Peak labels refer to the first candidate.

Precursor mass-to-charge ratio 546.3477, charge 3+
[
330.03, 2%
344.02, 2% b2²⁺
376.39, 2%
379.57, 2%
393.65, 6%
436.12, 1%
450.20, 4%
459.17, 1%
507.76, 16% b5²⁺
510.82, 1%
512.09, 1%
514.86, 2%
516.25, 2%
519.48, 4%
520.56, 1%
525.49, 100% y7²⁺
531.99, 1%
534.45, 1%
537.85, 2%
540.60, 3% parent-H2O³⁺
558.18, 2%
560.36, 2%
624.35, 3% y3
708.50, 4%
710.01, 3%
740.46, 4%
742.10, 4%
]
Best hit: [TMT6plex]-K[TMT6plex]VVLDTM[Oxidation]K[TMT6plex] (99%)
Modifications: a TMT 6/10/11-plex tag on the N-terminus, a TMT 6/10/11-plex tag on K1, oxidation on M7 and a TMT 6/10/11-plex tag on K8
Theoretical neutral mass: 1636.0202 Da
Bonds covered: 3 of 7
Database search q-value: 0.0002
Observed mass: 1636.021 Da
Stretches of unproven order: V3-D5, T6-K8

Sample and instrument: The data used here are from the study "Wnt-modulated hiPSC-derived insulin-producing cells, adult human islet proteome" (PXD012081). The sample under study is from Homo sapiens. Experimental condition: run type: fraction series; material: hiPSC-derived pancreatic endocrine cells and adult pancreatic islets (mixed in TMT pool); extract: basic pH reversed-phase peptide fraction. The enzyme used for digestion was trypsin. The instrument in this experiment was Orbitrap Fusion; ions were fragmented by CID. Low-resolution MS/MS; allow 0.5 m/z on fragment masses.